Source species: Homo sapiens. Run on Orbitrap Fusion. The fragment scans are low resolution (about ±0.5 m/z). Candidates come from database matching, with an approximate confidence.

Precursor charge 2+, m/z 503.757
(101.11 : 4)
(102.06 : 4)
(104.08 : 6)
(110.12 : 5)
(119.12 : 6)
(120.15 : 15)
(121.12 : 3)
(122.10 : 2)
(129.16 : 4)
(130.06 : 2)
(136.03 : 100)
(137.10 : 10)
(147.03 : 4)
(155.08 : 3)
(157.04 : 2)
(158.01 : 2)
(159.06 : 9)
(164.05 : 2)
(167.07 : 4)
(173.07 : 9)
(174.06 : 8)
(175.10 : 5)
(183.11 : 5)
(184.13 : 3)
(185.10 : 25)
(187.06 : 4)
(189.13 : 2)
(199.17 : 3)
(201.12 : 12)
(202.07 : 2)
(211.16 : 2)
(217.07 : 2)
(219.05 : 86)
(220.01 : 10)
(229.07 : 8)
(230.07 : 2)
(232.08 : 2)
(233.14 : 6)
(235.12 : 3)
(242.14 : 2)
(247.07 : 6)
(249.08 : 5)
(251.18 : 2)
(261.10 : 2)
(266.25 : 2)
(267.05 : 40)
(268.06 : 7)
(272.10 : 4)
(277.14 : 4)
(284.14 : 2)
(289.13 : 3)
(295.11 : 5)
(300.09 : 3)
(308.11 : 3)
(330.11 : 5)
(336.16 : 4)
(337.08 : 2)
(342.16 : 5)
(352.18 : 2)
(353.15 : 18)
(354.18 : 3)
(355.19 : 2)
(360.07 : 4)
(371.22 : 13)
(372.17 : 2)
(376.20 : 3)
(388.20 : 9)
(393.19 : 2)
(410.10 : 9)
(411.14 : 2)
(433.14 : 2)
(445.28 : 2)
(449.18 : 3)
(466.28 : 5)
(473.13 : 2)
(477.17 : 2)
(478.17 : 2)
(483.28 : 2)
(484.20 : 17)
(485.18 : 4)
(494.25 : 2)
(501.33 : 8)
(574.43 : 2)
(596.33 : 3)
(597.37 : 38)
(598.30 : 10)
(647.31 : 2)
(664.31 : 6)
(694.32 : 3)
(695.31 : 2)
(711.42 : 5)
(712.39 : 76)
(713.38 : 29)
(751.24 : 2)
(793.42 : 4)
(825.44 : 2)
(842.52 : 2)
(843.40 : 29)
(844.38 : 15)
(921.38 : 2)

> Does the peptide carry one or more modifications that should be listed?
Yes, the peptide has a heavy SILAC label on R7.

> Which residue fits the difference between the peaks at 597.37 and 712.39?
Gap: 115.02 | Match: aspartate (D) | Residue mass: 115.03

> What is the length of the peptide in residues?
Number of residues: 7.

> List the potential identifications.
YMDLLWR[Label:13C(6)15N(4)]
Estimated confidence: very strong

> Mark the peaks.
immonium M: 104.08
immonium W: 159.06
y(1)-H2O: 167.07
y(1): 185.10
a(2): 267.05
b(2)-H2O: 277.14
b(2): 295.11
y(2)-H2O: 353.15
y(2): 371.22
y(2) 13C: 372.17
b(3): 410.10
b(3) 13C: 411.14
y(3)-H2O: 466.28
y(3): 484.20
y(3) 13C: 485.18
y(4): 597.37
y(4) 13C: 598.30
y(5)-H2O: 694.32
y(5): 712.39
y(5) 13C: 713.38
y(6): 843.40
y(6) 13C: 844.38

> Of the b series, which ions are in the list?
b2 and b3.

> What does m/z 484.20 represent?
That's y(3) at m/z 484.20, in other words the last 3 residues (LWR), charge 1+.